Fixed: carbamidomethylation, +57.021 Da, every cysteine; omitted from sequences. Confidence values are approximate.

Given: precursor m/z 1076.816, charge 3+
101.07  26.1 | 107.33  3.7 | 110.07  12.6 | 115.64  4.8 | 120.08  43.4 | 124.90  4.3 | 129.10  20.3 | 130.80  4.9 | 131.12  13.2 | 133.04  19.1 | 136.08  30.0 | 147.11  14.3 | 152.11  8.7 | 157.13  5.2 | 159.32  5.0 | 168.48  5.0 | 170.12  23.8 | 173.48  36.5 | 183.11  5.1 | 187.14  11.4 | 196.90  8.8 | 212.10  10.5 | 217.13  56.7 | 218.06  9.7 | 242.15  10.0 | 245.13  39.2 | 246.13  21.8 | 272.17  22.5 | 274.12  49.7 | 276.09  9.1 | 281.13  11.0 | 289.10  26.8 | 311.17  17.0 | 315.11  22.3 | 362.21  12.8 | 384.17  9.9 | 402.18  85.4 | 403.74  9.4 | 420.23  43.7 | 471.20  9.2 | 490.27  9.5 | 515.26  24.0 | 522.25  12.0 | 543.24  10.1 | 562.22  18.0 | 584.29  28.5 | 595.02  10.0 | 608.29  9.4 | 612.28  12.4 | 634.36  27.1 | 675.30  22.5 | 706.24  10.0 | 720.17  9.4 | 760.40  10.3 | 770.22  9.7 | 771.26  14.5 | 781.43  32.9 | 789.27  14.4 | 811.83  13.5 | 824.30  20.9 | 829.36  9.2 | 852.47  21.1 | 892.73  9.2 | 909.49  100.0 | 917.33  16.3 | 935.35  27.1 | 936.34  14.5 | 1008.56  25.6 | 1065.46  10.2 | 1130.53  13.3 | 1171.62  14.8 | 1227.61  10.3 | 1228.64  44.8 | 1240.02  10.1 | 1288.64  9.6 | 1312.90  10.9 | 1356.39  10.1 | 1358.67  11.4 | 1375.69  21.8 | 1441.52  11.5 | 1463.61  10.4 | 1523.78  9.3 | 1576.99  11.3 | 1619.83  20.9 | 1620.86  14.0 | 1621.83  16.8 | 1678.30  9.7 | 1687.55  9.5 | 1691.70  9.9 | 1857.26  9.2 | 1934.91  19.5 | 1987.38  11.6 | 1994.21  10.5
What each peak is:
y1 147.11
y3 420.23
y4 634.36
y5 781.43
y6 852.47
y7 909.49
y8 1008.56
y9 1171.62
y10 1228.64
y11 1375.69
y13 1619.83
b2 274.12
b3 402.18
b4 515.26
b5 675.30
b7 829.36
y1-H2O 129.10
y11-NH3 1358.67
b3-H2O 384.17
a2 246.13
internal PF-CO 217.13
internal GC 218.06
internal QL 242.15
internal PF 245.13
internal CQ 289.10
internal CPG 315.11
internal FK[hydroxyisobutyryl] 362.21
internal CQLC 562.22
internal PFFGY 612.28
imm. Q 101.07
imm. F 120.08
imm. C(cam) 133.04
imm. Y 136.08
Putative peptide: LCQLCPGCGCSSTQPFFGYVGAFK[hydroxyisobutyryl]CLK
Certainty: high, 90%
Share of listed intensity explained: 57%; Bond coverage: 16 of 26; Order not fixed by the main ion series: L1-C2, P6-G7, C8-Q14, P15-F16, C25-L26

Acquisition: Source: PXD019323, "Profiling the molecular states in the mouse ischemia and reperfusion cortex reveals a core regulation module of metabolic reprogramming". The sample was obtained from Mus musculus. Enzymatic digestion was performed using trypsin. Which instrument and fragmentation? Q Exactive Plus and HCD.